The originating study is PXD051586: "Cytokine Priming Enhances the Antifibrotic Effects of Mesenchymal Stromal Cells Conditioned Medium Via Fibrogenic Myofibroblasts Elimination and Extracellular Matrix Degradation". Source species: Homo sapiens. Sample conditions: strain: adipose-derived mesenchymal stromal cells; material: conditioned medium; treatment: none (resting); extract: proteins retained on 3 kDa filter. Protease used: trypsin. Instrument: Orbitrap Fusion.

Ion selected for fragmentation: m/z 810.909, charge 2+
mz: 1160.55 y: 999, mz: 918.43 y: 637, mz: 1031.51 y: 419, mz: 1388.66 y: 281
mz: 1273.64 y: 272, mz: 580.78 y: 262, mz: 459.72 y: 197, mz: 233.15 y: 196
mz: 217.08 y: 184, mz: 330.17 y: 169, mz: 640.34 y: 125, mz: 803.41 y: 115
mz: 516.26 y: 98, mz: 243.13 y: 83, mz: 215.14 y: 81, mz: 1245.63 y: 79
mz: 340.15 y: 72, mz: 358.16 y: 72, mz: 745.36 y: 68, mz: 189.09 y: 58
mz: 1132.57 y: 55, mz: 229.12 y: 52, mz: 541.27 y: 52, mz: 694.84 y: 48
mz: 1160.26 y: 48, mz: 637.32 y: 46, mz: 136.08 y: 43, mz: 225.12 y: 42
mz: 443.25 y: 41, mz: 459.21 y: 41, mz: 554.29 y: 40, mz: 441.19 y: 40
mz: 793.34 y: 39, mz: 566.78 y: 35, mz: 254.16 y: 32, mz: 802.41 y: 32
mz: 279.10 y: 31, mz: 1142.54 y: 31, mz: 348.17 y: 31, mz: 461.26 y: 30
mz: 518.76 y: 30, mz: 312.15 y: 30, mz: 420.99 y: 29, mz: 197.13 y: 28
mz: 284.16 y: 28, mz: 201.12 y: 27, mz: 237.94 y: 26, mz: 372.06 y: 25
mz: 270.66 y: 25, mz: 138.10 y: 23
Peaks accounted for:
  233.15 y2 +TL
  348.17 y3 +D
  461.26 y4 +I
  254.16 b2 +RP
  541.27 b5 +TGE
  640.34 b6 +V
  803.41 b7 +Y
  918.43 b8 +D
  459.72 b8^2
  1031.51 b9 +I
  516.26 b9^2
  1160.55 b10 +E
  580.78 b10^2
  1273.64 b11 +I
  637.32 b11^2
  1388.66 b12 +D
  694.84 b12^2
  745.36 b13^2 +T
  215.14 y2-H2O
  330.17 y3-H2O
  443.25 y4-H2O
  1142.54 b10-H2O
  1132.57 a10
  189.09 int(DT-CO)
  201.12 int(EV-CO)
  217.08 int(DT)
  225.12 int(IE-H2O)
  229.12 int(EV)
  243.13 int(IE)
  279.10 int(YD)
  340.15 int(DIE-H2O)
  358.16 int(DIE)
  459.21 int(EIDT)
  136.08 Imm-Y
Peptide: RPTGEVYDIEIDTL
P(correct): 99%
Next best: nothing close
Modifications: none | Molecular formula: C71H113N17O26 | Theoretical neutral mass: 1619.8043 Da | Share of listed intensity explained: 90% | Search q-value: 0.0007 | Protein: Alpha-2-HS-glycoprotein (AHSG, P12763) | Organism: Bos taurus